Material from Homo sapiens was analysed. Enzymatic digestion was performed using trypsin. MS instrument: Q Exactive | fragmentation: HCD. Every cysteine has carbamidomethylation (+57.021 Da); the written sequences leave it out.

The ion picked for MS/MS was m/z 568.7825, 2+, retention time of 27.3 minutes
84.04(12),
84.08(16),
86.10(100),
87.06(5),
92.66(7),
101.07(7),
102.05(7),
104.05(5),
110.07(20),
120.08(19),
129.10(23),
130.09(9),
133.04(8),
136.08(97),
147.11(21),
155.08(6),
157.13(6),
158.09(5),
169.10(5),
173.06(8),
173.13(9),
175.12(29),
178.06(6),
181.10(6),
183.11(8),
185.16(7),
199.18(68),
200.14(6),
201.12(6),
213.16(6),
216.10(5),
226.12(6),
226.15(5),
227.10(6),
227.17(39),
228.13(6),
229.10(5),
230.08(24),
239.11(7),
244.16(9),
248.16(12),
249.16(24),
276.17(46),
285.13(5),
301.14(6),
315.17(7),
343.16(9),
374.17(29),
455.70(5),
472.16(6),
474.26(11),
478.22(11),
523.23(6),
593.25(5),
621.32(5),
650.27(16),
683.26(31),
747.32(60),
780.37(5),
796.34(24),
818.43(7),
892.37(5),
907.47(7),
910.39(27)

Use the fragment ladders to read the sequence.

The neutral mass of the precursor (m/z 568.7825, 2+) is 1135.550 Da.

y-ion ladder, read starting at the C-terminus, from H2O plus a proton (19.018):
y1 175.12: +156.10 = R
y2 276.17: +101.05 = T
y4 478.22: +202.05 = possibly D + S
y5 593.25: +115.03 = D
y6 650.27: +57.02 = G
y7 747.32: +97.05 = P
y8 910.39: +163.07 = Y
From the last y ion to the intact peptide (MH+): 226.17 = maybe L/I + L/I

Together the steps give {226.17}YPGD{202.05}TR, with each open stretch written as its mass.

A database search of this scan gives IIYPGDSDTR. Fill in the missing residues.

226.17 Da is II, whose residues add up to 226.168.
202.05 Da is SD, whose residues add up to 202.059.
Total: 1135.551 Da calculated, 1135.550 Da from the precursor.

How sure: high
Explained peaks:
immonium L/I	86.10
immonium Y	136.08
internal PG	155.08
y1-NH3+	158.09
internal GD	173.06
y1+	175.12
a2+	199.18
b2+	227.17
y2+	276.17
y7++	374.17
y8++	455.70
internal PGDSD	472.16
y4+	478.22
y5+	593.25
y6+	650.27
y7+	747.32
y8-H2O+	892.37
y8+	910.39